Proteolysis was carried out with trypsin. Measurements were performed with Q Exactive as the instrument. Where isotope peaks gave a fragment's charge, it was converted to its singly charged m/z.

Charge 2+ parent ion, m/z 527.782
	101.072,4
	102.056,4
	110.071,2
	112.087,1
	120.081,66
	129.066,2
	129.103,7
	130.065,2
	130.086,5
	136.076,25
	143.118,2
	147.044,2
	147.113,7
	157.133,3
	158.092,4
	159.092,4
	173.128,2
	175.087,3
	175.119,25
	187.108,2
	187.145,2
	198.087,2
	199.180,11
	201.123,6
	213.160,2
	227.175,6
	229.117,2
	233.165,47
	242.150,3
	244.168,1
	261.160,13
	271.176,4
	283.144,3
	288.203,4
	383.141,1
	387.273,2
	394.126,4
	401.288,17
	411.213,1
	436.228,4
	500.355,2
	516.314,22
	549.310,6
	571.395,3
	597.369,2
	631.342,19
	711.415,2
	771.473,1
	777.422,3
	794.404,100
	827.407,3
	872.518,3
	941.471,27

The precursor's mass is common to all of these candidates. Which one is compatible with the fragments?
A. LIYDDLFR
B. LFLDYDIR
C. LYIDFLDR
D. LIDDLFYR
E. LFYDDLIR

E, that is, LFYDDLIR.

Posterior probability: 99%
Ion assignments: Imm-R-NH3 112.087, Imm-F 120.081, Imm-Y 136.076, y1-NH3 158.092, y1 175.119, int. LI-CO 199.180, int. DL-CO 201.123, int. LI 227.175, int. DL 229.117, a2 233.165, b2 261.160, y2-NH3 271.176, y2 288.203, int. YDD 394.126, y3 401.288, y4 516.314, y5 631.342, y6 794.404, y7 941.471